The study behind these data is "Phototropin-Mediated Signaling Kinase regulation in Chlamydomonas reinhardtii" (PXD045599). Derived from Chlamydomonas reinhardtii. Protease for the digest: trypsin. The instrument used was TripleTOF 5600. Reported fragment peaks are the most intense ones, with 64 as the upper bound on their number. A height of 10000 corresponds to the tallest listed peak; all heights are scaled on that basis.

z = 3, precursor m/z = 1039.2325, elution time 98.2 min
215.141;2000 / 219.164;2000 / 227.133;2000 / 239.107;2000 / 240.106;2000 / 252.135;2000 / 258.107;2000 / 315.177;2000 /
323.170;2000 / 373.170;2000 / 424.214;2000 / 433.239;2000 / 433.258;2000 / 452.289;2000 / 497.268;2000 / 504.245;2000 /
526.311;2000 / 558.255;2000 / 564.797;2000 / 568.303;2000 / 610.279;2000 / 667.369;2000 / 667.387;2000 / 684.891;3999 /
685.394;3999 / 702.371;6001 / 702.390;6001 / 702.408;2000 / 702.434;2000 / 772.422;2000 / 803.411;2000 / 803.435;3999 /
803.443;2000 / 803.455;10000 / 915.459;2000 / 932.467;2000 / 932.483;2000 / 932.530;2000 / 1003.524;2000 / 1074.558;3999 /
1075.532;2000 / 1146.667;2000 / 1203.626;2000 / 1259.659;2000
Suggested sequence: VASINTVSPISSLVLFVEGGAAAETPATAGASK
Confidence: 0.90
Formula: C137H227N35O47
Bonds covered: 8 of 32
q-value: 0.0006
From protein: Uncharacterized protein (CHLRE_12g509750v5, A8IKI9)
Position in protein: 86-118
Order taken from the database: V1-V7, P9-A21, P26-T28, A29-K33
Peak annotations:
  433.239 y5
  568.303 b6-H2O
  667.369 b7-H2O
  685.394 b7
  702.371 y8
  772.422 b8
  803.435 y9
  915.459 y10-NH3
  932.467 y10
  1003.524 y11
  1074.558 y12